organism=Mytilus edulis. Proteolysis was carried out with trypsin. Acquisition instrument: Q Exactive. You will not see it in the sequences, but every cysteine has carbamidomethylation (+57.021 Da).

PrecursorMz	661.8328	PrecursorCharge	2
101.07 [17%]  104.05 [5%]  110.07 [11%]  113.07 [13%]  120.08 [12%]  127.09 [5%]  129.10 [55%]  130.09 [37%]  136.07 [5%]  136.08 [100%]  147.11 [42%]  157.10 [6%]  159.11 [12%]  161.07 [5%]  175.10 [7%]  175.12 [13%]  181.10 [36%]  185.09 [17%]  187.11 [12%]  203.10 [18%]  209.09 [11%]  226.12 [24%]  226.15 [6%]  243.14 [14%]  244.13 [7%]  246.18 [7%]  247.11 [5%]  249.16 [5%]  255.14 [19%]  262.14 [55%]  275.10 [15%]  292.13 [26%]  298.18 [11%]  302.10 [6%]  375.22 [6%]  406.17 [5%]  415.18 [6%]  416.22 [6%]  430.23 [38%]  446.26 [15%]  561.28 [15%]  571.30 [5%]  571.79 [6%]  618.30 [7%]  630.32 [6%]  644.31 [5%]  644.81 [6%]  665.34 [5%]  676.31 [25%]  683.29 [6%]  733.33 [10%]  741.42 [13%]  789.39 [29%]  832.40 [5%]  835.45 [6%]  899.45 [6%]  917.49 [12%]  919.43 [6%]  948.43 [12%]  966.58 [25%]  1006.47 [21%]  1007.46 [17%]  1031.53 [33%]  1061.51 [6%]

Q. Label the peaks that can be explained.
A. 101.07: imm Q; 129.10: y1-H2O+; 130.09: y1-NH3+; 136.08: imm Y; 147.11: y1+; 243.14: internal NK; 244.13: y2-H2O+; 262.14: y2+; 275.10: b2-NH3+; 292.13: b2+; 302.10: internal DDA; 375.22: y3+; 406.17: b3+; 415.18: internal IDDA; 446.26: y4+; 561.28: y5+; 571.30: y10-H2O++; 571.79: y10-NH3++; 630.32: b5-NH3+; 676.31: y6+; 789.39: y7+; 917.49: y8+; 948.43: b8+; 1031.53: y9+; 1061.51: b9+

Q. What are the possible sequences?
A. YQNKIDDAIDK
Posterior probability: 0.99